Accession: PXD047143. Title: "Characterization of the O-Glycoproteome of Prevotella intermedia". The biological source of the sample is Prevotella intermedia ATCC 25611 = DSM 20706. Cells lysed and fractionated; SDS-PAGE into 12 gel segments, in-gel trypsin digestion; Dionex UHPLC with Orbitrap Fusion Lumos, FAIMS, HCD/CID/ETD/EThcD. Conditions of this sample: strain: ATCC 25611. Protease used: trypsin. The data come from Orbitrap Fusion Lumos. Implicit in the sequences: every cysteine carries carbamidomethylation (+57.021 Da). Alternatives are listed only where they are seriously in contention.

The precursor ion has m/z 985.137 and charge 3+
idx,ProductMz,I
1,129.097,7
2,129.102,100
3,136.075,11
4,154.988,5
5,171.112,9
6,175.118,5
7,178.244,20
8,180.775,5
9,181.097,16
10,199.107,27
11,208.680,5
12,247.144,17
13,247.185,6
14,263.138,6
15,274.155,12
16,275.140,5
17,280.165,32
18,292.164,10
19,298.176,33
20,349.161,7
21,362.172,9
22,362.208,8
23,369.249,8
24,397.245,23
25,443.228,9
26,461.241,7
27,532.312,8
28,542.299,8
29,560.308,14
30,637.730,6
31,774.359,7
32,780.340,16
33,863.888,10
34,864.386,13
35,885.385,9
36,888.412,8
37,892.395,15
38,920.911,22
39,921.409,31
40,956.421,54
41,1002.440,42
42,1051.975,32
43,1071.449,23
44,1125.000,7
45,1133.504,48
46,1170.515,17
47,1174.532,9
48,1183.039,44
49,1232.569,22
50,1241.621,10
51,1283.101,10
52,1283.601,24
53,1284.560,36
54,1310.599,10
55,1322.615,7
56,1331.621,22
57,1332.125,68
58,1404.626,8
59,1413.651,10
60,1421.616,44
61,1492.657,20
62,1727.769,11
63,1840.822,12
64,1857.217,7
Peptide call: KYPTVVYVYGGPHAHNVDASW[Oxidation]NYGSR
Est. probability: 0.70
Alternatives: none of these, probability 0.30
Measured neutral mass: 2952.389 Da
Fragment assignments: imm. Y = 136.075, int. PT-CO = 171.112, y1 = 175.118, int. PT-H2O = 181.097, int. PT = 199.107, int. VY = 263.138, b2-H2O = 274.155, b2-NH3 = 275.140, int. PTV-H2O = 280.165, b2 = 292.164, int. PTV = 298.176, int. GGPH = 349.161, int. YPT = 362.172, int. VVY = 362.208, int. PTVV = 397.245, int. YPTV = 461.241, int. PTVVY = 560.308, y6-H2O = 780.340, y15(2+) = 863.888, y15(2+) M+1 = 864.386, y7 = 885.385, y16(2+) = 892.395, y17(2+) = 920.911, y17(2+) M+1 = 921.409, y8 = 956.421, y18(2+) = 1002.440, y19(2+) = 1051.975, y9 = 1071.449, y20-NH3(2+) = 1125.000, y20(2+) = 1133.504, y10 = 1170.515, y21-NH3(2+) = 1174.532, y21(2+) = 1183.039, y22(2+) = 1232.569, y23(2+) = 1283.101, y23(2+) M+1 = 1283.601, y11 = 1284.560, y24-H2O(2+) = 1322.615, y24(2+) = 1331.621, y24(2+) M+1 = 1332.125, y12 = 1421.616, y13 = 1492.657, y17 = 1840.822